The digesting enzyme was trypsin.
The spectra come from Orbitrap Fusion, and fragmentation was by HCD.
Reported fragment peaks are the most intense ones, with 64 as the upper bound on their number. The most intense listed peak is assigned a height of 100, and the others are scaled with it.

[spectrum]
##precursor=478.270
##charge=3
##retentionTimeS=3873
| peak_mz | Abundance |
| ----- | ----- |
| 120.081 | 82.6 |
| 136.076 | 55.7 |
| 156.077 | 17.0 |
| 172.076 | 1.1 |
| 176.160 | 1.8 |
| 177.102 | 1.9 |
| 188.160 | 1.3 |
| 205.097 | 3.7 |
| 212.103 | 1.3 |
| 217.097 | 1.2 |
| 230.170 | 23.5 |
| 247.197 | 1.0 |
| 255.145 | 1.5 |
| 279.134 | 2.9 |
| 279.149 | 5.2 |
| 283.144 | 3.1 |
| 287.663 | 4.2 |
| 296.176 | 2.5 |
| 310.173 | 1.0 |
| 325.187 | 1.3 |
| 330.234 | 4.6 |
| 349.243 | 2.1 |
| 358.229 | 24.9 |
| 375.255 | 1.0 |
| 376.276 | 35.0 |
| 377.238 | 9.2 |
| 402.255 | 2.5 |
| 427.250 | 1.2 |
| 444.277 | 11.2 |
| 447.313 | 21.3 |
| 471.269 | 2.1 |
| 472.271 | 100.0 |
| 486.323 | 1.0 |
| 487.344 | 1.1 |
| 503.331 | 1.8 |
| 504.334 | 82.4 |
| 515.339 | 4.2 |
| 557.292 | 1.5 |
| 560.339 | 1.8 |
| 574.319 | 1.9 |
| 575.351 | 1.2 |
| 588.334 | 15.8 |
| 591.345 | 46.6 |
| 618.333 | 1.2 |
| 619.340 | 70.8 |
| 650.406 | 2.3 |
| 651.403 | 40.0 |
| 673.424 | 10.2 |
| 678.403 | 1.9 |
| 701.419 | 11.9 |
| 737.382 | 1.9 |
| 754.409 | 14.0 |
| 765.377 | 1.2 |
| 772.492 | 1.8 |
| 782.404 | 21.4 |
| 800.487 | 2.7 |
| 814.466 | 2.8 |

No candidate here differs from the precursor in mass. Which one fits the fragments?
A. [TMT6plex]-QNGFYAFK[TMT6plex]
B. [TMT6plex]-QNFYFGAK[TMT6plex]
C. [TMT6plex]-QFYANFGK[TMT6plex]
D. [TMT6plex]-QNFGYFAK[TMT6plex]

Candidate B: [TMT6plex]-QNFYFGAK[TMT6plex]. Matching b and y ions: 3 for A, 9 for B, 2 for C and 6 for D.

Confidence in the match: 0.99
Fragment matches:
472.271: b(2)+
120.081: immonium F
504.334: y(3)+
619.340: b(3)+
136.076: immonium Y
591.345: a(3)+
651.403: y(4)+
376.276: y(1)+
358.229: b(1)+
230.170: tag ion
782.404: b(4)+
447.313: y(2)+
754.409: a(4)+
444.277: a(2)+
330.234: a(1)+
205.097: internal FG
814.466: y(5)+
177.102: internal FG-CO
765.377: b(4)-NH3+
486.323: y(3)-H2O+